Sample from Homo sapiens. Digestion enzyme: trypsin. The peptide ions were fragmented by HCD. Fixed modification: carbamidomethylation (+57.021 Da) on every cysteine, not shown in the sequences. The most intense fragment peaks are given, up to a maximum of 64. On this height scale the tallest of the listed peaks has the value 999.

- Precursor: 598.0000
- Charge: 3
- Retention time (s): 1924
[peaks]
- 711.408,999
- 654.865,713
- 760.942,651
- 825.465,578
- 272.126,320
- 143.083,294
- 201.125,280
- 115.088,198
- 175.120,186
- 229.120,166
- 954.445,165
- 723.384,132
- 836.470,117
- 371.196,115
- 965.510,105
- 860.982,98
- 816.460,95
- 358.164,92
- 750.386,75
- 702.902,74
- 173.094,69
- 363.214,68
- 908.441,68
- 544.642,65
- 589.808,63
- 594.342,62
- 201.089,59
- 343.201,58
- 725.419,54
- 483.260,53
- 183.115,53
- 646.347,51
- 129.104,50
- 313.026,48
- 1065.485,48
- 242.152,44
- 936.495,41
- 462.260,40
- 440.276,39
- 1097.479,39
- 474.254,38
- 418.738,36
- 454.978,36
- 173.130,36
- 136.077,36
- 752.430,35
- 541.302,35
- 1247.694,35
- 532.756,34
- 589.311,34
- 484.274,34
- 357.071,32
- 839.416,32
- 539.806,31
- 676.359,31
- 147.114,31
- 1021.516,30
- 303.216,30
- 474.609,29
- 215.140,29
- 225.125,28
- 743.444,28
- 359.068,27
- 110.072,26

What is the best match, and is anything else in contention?
AAEVLINQLDREHKR
Chance of being right: 90%

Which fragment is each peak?
y1 at 175.120, y2 at 303.216, y3 at 440.276, y5 at 725.419, y5^2 at 363.214, y8^2 at 541.302, y10^2 at 654.865, y12^2 at 760.942, y13^2 at 825.465, y14^2 at 860.982, b2 at 143.083, b3 at 272.126, b4 at 371.196, b7 at 711.408, y9-H2O^2 at 589.311, y9-NH3^2 at 589.808, y10-NH3^2 at 646.347, y12-NH3^2 at 752.430, y13-H2O^2 at 816.460, a2 at 115.088, a4 at 343.201, int AE-CO at 173.094, int AE at 201.089, int EV-CO at 201.125, int EV at 229.120, int QL at 242.152, Imm-H at 110.072

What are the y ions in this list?
y1, y2, y3, y5, y8, y10, y12, y13 and y14.

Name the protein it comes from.
Cytoplasmic dynein 2 heavy chain 1 (DYNC2H1, Q8NCM8), residues 3171 to 3185.

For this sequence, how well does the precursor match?
Since the calculated m/z is 597.9990, the error works out to +1.7 ppm.

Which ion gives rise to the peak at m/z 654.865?
m/z 654.865 is y10^2: the last 10 residues (INQLDREHKR), charge 2+.